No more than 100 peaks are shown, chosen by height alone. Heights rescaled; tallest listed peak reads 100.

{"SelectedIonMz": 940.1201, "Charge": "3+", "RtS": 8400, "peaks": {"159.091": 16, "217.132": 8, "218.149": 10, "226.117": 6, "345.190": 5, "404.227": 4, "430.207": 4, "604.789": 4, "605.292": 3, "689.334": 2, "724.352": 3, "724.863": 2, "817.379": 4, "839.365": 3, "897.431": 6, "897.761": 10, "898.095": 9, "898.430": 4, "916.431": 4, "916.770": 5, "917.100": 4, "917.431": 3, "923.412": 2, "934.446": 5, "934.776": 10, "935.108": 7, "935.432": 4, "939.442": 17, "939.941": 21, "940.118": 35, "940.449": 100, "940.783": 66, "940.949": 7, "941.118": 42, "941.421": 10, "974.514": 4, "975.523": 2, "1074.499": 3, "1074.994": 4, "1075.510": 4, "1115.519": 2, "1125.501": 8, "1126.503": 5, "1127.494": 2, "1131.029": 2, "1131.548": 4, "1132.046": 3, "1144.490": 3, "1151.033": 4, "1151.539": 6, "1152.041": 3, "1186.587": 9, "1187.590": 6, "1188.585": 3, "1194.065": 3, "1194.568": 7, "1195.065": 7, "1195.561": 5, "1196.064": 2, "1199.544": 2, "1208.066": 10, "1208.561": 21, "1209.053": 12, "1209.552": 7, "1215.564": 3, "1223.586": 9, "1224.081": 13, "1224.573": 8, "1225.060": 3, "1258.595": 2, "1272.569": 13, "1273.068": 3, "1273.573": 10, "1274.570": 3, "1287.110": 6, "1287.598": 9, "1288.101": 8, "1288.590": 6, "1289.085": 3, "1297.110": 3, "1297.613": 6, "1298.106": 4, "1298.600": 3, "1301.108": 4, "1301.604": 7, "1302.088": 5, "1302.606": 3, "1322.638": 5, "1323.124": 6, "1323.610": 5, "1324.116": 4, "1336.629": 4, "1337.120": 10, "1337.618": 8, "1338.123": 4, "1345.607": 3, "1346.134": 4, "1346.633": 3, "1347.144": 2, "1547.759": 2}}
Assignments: none
Top candidate: none found
Observed mass: 2817.338 Da

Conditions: The protease here was trypsin. The instrument in this experiment was Q Exactive.